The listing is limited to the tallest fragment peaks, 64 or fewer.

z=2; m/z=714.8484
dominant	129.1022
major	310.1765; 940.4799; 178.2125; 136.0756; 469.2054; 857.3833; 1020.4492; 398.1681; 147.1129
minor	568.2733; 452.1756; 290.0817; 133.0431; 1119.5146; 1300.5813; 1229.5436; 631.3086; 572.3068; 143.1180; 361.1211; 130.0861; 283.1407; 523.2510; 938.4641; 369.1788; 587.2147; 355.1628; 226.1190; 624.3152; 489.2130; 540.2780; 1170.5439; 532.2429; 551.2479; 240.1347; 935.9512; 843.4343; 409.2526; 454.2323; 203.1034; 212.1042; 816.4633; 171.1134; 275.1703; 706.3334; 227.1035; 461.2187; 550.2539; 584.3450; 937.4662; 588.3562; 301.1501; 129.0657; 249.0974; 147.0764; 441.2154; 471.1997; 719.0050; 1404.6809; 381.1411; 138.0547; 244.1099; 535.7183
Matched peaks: y1-H2O = 129.1022, y2 = 310.1765, y8 = 940.4799, Imm-Y = 136.0756, b8 = 857.3833, b9 = 1020.4492, y1 = 147.1129, Imm-C(cam) = 133.0431, b10 = 1119.5146, y11 = 1300.5813, y10 = 1229.5436, int(PGVDYV) = 631.3086, y4 = 572.3068, int(AC(cam)E) = 361.1211, y1-NH3 = 130.0861, int(PGVD) = 369.1788, b4 = 489.2130, int(PGVDY) = 532.2429, b10-H2O^2 = 551.2479, y7 = 843.4343, parent-NH3^2 = 706.3334, a4 = 461.2187, b4-H2O = 471.1997
Potential peptides:
1. KAC(cam)EPGVDYVYK (0.99)
Modified residues: carbamidomethylation on C3
Formula: C64H97N15O20S
Calculated mass: 1427.6755 Da
Error: +4.7 ppm
Intensity explained: 52%
Bond coverage: 8 of 11
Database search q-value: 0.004
Measured neutral mass: 1427.682 Da
Termini: one end was not made by the enzyme

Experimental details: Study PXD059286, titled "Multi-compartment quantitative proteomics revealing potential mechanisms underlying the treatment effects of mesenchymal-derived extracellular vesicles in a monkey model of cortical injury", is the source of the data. Organism: Macaca mulatta. Sample conditions: material: depleted plasma; health: cortical injury of primary motor cortex; time: 14 days after injury (before second infusion). Proteins were subjected to digestion with trypsin. Mass spectrometer Orbitrap Fusion Lumos, fragmentation HCD.